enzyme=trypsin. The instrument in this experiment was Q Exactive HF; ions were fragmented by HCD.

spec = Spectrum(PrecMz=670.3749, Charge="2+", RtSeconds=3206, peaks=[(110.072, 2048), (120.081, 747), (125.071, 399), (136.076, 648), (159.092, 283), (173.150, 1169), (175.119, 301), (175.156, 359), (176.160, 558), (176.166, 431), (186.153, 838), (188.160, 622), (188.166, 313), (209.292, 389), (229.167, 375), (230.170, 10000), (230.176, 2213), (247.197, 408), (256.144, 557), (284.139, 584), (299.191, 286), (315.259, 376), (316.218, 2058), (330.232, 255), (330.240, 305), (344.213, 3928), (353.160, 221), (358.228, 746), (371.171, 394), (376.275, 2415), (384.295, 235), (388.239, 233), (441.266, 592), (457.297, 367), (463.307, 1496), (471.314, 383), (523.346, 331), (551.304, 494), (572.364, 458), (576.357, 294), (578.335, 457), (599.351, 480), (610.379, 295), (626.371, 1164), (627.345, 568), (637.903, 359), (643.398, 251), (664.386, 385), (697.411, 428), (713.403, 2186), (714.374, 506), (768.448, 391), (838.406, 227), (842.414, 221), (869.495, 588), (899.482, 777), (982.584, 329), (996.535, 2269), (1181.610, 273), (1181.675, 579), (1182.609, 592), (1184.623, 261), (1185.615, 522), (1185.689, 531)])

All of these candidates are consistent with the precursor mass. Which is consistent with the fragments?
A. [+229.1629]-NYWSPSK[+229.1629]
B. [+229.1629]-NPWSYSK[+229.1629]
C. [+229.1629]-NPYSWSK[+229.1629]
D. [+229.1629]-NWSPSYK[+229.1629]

B fits best.

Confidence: 0.99
Annotation: imm Y 136.08; imm W 159.09; whole tag 230.17; a(1)+ 316.22; b(1)+ 344.21; int. PWS-H2O 353.16; int. PWS 371.17; y(1)+ 376.28; b(2)+ 441.27; y(2)+ 463.31; a(3)+ 599.35; y(3)+ 626.37; b(3)+ 627.35; y(4)+ 713.40; b(4)+ 714.37; y(5)+ 899.48; y(6)+ 996.54